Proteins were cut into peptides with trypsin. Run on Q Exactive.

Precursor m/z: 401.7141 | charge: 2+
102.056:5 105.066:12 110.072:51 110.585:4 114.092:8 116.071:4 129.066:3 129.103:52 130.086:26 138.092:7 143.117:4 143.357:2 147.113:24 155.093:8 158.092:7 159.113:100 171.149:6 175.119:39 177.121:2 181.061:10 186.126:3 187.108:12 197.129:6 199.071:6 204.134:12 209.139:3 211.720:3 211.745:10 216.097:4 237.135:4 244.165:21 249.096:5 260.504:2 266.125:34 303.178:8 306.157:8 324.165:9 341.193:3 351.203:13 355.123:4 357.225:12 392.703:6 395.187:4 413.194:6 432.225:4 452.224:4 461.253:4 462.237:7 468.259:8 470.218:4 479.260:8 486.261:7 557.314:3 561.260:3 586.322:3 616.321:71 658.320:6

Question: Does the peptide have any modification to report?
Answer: No.

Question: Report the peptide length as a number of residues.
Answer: Its length is 7 residues.

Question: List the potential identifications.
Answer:
#1 SVHQFGK [99%]

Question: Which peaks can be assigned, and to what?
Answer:
a2	159.11
y5	616.32
y1-18	129.10
Imm-H	110.07
internal HQ	266.13
y1-17	130.09
y1	147.11
y3	351.20
b2	187.11
y2	204.13
b3	324.17
b3-18	306.16
y4	479.26
y4-17	462.24
internal HQF	413.19
y4-18	461.25
internal HQFG	470.22
internal VH	237.14
b4	452.22
internal VH-28	209.14
y2-18	186.13

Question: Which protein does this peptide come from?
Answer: Glutamate synthase [NADPH] small chain (gltB, O34399), residues 318 to 324.

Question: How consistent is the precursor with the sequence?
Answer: The expected m/z is 401.7139, making the error +0.4 ppm.